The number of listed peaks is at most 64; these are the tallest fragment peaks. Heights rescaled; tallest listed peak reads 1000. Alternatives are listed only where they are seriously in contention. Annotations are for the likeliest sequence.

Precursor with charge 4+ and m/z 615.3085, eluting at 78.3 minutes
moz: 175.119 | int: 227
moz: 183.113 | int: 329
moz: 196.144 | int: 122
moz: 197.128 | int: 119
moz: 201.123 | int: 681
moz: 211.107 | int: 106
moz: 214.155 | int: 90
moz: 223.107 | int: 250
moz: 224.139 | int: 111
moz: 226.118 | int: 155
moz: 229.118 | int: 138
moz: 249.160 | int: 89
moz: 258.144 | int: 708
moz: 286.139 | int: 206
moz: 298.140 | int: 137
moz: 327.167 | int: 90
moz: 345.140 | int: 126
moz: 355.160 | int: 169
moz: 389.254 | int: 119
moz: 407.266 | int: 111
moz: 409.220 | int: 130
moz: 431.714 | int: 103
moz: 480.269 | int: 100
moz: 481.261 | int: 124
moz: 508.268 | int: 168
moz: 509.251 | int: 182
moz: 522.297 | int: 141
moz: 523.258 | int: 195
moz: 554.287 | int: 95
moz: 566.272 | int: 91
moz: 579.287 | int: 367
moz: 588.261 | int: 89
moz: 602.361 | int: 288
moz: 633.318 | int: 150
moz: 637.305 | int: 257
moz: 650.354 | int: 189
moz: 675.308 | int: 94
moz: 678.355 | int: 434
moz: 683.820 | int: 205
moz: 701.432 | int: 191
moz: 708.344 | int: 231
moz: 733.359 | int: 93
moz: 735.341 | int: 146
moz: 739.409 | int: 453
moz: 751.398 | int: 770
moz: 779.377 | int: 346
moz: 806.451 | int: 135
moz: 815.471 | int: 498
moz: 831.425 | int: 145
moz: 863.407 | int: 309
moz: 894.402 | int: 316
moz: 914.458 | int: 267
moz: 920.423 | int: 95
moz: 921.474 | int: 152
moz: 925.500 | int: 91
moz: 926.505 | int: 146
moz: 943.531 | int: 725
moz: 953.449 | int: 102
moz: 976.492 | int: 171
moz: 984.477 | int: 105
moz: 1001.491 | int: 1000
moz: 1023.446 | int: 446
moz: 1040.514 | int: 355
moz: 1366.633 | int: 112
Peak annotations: 175.12 y1, 409.22 y3, 523.26 y4, 637.31 y5, 708.34 y6, 779.38 y7, 894.40 y8, 1023.45 y9, 1366.63 y12, 683.82 y12^2+, 733.36 y13^2+, 675.31 y12-NH3^2+, 224.14 b2-H2O, 508.27 b4-H2O, 509.25 b4-NH3, 735.34 b6-NH3, 863.41 b7-NH3, 431.71 b7-H2O^2+, 976.49 b8-NH3, 831.43 b14-H2O^2+, 214.16 a2, 258.14 int(VTG), 355.16 int(PEQ)
ID: QLFHPEQLVTGK[Carbamidomethyl]EDAANNYAR, likely, 70%; something else, unlikely, 30%

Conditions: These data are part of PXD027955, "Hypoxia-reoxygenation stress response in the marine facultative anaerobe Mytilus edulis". The sample was sourced from Mytilus edulis. Recorded for this sample: material: digestive gland mitochondria; extract: phosphoprotein enrichment; treatment: hypoxia-reoxygenation (10 min anoxia, 15 min reoxygenation). Cleaved with trypsin. The spectra were recorded on Q Exactive.